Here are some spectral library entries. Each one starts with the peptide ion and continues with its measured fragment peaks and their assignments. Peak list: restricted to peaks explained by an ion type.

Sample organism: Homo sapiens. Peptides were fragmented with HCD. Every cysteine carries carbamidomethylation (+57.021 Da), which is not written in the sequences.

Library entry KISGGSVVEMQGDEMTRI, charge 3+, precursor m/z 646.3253
```text
1209.52:14 [y10]
1080.48:21 [y9]
988.51:13 [b10]
949.44:45 [y8]
932.42:24 [y8-17]
857.47:56 [b9]
821.38:100 [y7]
764.36:18 [y6]
728.43:35 [b8]
700.44:5 [a8]
649.34:32 [y5]
629.36:47 [b7]
530.29:5 [b6]
520.29:20 [y4]
466.22:13 [y8-18^2]
389.25:16 [y3]
301.15:5 [internal GGSV]
288.20:13 [y2]
260.11:8 [internal MQ]
245.08:5 [internal DE]
229.12:14 [internal VE]
201.12:19 [internal IS]
187.11:15 [internal SV]
173.13:10 [internal IS-28]
104.05:48 [immonium M]
102.06:24 [immonium E]
101.07:15 [immonium Q]
```
How sure: 99%

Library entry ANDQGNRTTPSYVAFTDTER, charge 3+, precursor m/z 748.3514
```text
1305.58:14 [b12]
1285.61:19 [y11]
1277.58:5 [a12]
1188.55:8 [y10]
1142.51:9 [b11]
1124.50:8 [b11-18]
1101.52:12 [y9]
1029.48:16 [y18^2]
971.97:10 [y17^2]
963.46:5 [y17-17^2]
958.43:34 [b9]
941.41:6 [b9-17]
940.42:8 [b9-18]
938.46:28 [y8]
930.44:10 [a9]
907.94:14 [y16^2]
839.39:100 [y7]
768.35:64 [y6]
653.30:7 [b12^2]
644.29:10 [b12-18^2]
621.28:31 [y5]
562.76:7 [b11-18^2]
520.24:11 [y4]
470.72:6 [b9-18^2]
447.22:5 [internal PSYV]
405.21:18 [y3]
348.16:7 [internal PSY]
330.15:6 [internal PSY-18]
320.16:6 [internal AFT]
301.11:5 [b3]
186.09:9 [b2]
185.09:11 [internal PS]
175.12:15 [y1]
167.08:7 [internal PS-18]
157.10:5 [internal PS-28]
136.08:28 [immonium Y]
120.08:31 [immonium F]
```
How sure: 99%

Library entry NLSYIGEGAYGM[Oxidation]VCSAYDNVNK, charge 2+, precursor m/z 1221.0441
```text
1786.76:29 [y17-64]
1600.66:9 [b15-18]
1309.59:25 [y12-64]
1070.46:28 [y9]
910.42:14 [y8]
823.39:9 [y7]
752.36:28 [y6]
589.30:23 [y5]
572.26:7 [y5-17]
478.23:18 [b4]
474.27:32 [y4]
460.22:44 [b4-18]
443.19:7 [internal DNVN]
393.14:6 [internal YDN]
368.13:6 [internal YGM[Oxidation]]
364.19:9 [internal LSY]
360.22:11 [y3]
346.18:15 [internal LSY-18]
315.17:31 [b3]
298.14:6 [b3-17]
297.16:100 [b3-18]
261.16:21 [y2]
251.10:14 [internal SY]
244.09:8 [internal GEG]
228.13:94 [b2]
223.11:14 [internal SY-28]
211.11:11 [b2-17]
200.14:47 [a2]
147.11:9 [y1]
136.08:32 [immonium Y]
129.10:8 [y1-18]
```
How sure: 99%

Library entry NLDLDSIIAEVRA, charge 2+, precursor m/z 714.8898
```text
1201.64:100 [y11]
1183.63:5 [b11]
1086.62:47 [y10]
1068.61:3 [y10-18]
973.53:77 [y9]
956.51:3 [y9-17]
858.50:67 [y8]
771.47:20 [y7]
658.39:61 [y6]
640.29:4 [b6-18]
554.25:3 [b5-17]
545.30:35 [y5]
474.27:15 [y4]
456.25:4 [b4]
431.18:3 [internal DLDS]
345.22:27 [y3]
344.15:4 [internal DLD]
343.16:36 [b3]
326.14:8 [b3-17]
325.15:6 [b3-18]
246.16:8 [y2]
229.12:10 [internal LD]
228.13:73 [b2]
211.11:16 [b2-17]
201.12:10 [internal SI]
200.14:100 [a2]
183.11:17 [internal SI-18]
173.13:4 [internal SI-28]
102.06:3 [immonium E]
```
How sure: 99%